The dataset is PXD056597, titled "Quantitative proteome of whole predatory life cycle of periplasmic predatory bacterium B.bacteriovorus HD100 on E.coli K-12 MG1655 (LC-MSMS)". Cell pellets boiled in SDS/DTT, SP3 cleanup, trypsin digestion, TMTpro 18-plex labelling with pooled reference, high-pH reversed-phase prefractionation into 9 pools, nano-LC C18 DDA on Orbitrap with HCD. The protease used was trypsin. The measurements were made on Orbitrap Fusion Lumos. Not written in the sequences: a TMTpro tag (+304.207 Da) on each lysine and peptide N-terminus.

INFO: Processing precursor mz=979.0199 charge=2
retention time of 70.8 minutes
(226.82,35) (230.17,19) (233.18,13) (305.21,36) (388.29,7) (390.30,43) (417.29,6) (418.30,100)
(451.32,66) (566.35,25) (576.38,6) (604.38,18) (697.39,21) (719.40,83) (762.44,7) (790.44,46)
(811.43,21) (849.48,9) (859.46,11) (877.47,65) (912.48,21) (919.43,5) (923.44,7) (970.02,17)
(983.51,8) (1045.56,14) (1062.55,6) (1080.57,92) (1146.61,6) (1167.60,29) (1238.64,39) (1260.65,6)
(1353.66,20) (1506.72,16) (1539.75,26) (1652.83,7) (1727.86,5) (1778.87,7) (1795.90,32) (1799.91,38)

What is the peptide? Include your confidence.
IWDASPATNMDK
Confidence in the match: 0.99

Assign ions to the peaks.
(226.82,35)[none] (230.17,19)[none] (233.18,13)[none] (305.21,36)[tag ion] (388.29,7)[none] (390.30,43)[a1] (417.29,6)[none] (418.30,100)[b1]
(451.32,66)[y1] (566.35,25)[y2] (576.38,6)[a2] (604.38,18)[b2] (697.39,21)[y3] (719.40,83)[b3] (762.44,7)[a4] (790.44,46)[b4]
(811.43,21)[y4] (849.48,9)[a5] (859.46,11)[b5-H2O] (877.47,65)[b5] (912.48,21)[y5] (919.43,5)[none] (923.44,7)[none] (970.02,17)[p-H2O++]
(983.51,8)[y6] (1045.56,14)[b7] (1062.55,6)[y7-H2O] (1080.57,92)[y7] (1146.61,6)[b8] (1167.60,29)[y8] (1238.64,39)[y9] (1260.65,6)[b9]
(1353.66,20)[y10] (1506.72,16)[b11] (1539.75,26)[y11] (1652.83,7)[none] (1727.86,5)[none] (1778.87,7)[none] (1795.90,32)[none] (1799.91,38)[none]

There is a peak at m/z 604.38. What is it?
The peak at m/z 604.38 belongs to b2, i.e. the first 2 residues (IW), charge 1+.

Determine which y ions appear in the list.
y1, y2, y3, y4, y5, y6, y7, y8, y9, y10 and y11.

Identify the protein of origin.
Citrate synthase (cit, Q6MK98), residues 124 to 135.

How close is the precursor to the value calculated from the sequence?
The theoretical m/z is 979.0209, which gives an error of -1.0 ppm.